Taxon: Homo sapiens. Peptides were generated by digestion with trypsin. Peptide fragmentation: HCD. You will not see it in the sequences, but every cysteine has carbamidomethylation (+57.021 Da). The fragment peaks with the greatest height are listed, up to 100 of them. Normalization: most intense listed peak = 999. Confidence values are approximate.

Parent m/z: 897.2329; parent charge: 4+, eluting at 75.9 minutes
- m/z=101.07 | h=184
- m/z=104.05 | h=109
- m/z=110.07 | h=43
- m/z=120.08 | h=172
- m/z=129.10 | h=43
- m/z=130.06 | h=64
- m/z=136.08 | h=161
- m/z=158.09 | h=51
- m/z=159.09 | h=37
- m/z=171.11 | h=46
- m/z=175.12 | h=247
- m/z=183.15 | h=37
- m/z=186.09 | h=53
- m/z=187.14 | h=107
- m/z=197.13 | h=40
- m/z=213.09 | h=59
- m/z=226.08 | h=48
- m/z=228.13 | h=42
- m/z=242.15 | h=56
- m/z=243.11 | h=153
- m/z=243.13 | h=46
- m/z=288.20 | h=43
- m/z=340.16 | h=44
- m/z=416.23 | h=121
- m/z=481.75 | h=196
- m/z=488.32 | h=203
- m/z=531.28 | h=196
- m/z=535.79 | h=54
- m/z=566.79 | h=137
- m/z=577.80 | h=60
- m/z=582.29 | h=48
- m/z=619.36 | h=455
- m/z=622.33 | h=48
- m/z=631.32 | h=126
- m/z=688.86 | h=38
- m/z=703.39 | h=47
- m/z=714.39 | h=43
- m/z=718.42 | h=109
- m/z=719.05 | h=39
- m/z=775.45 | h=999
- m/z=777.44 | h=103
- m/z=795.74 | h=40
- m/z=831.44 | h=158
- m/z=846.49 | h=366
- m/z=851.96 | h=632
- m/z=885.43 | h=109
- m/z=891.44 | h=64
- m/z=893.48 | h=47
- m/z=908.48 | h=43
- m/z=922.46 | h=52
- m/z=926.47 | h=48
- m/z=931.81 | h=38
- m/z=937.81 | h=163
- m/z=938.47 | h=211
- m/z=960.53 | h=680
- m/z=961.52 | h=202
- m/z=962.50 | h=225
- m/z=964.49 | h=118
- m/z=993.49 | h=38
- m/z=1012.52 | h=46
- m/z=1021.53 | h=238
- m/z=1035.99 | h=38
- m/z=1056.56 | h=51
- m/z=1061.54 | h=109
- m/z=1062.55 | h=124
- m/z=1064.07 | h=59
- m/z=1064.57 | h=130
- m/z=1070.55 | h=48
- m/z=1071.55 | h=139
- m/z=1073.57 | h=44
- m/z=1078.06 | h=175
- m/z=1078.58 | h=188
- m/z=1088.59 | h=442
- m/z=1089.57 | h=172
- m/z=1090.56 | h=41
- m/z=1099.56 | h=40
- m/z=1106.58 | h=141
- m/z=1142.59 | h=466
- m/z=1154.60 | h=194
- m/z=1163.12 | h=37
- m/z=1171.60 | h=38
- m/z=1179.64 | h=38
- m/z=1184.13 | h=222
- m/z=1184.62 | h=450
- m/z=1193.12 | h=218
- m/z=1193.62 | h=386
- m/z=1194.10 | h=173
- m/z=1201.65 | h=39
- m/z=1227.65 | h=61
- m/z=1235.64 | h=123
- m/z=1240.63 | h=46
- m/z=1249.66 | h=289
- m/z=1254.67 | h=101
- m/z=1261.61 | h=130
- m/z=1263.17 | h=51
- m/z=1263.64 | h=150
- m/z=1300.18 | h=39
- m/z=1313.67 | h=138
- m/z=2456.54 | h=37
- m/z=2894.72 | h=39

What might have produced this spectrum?
ARTQFVQMVAELATRPQNIETLQNAGVMSLLR
Est. probability: 0.99

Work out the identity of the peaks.
775.45	y7
960.53	y9
851.96	b15^2+
1142.59	b20^2+
619.36	y5
1184.62	b21-NH3^2+
1088.59	y10
1193.62	b21^2+ isotope
846.49	y8
1249.66	b22^2+
175.12	y1
1021.53	b18^2+
962.50	b8
1184.13	b21-H2O^2+
1193.12	b21^2+
488.32	y4
531.28	b9^2+
481.75	b8^2+
101.07	immonium Q
1078.06	b19^2+
120.08	immonium F
937.81	b25^3+
831.44	b7
243.11	int QN
1106.58	y20^2+
1071.55	y10-NH3
1313.67	b23^2+
566.79	b10^2+
1261.61	b11
631.32	b11^2+
1062.55	b29^3+
416.23	b7^2+
718.42	y6
104.05	immonium M
1061.54	b9
1254.67	y23-NH3^2+
1227.65	y22^2+
242.15	int LQ
535.79	y10-H2O^2+
186.09	int NA
158.09	y1-NH3
1263.17	y23^2+
582.29	int PQNIE
703.39	b6
171.11	int VA
243.13	int EL
1012.52	b18-H2O^2+
340.16	int PQN
288.20	y2
714.39	y19^3+
228.13	int VQ
795.74	b21^3+
719.05	b19^3+
1201.65	y11
1163.12	y21^2+

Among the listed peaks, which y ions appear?
y1, y2, y4, y5, y6, y7, y8, y9, y10, y11, y19, y20, y21, y22 and y23.

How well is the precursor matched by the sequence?
Calculation gives m/z 897.2303, hence an error of +2.9 ppm.

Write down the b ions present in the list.
b6, b7, b8, b9, b10, b11, b15, b18, b19, b20, b21, b22, b23, b25 and b29.

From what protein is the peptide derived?
Sperm-associated antigen 6 (SPAG6, O75602), residues 16 to 47.